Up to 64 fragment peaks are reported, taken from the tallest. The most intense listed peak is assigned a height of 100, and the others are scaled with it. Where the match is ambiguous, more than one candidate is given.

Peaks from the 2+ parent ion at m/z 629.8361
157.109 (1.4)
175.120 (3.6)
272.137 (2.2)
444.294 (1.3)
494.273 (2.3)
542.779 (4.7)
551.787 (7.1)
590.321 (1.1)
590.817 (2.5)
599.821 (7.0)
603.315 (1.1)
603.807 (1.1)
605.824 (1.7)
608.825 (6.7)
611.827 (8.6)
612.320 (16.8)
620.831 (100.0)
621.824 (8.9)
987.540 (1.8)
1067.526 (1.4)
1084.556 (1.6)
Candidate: RDGSRNEVAVR 90%
Chemical formula: C49H87N21O18 | Calculated monoisotopic mass: 1257.6538 Da | Mass error: +3.1 ppm | Matched intensity: 70% | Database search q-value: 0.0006 | Neutral mass: 1257.658 Da | Order taken from the database: G3-E7, V8-V10
Interpreted peaks: 175.120 is y1 | 444.294 is y4 | 987.540 is y9 | 494.273 is y9^2+ | 551.787 is y10^2+ | 272.137 is b2 | 1084.556 is b10 | 542.779 is b10^2+ | 157.109 is y1-H2O | 1067.526 is b10-NH3 | 620.831 is parent-H2O^2+

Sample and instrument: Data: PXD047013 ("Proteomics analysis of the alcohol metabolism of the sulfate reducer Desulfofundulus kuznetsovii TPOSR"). Species of origin: Desulfofundulus sp. TPOSR. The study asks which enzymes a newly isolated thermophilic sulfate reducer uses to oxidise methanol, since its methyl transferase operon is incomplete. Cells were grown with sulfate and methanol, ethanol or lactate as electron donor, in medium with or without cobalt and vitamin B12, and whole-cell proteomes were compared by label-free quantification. Conditions of this sample: strain: TPOSR (DSM 110707); genome: GCF_011393055.1; material: cells; treatment: lactate (20 mM) as electron donor; time: mid-exponential phase. Peptides were generated by digestion with trypsin. Tandem mass spectra were obtained on Orbitrap Exploris 480 by means of HCD fragmentation.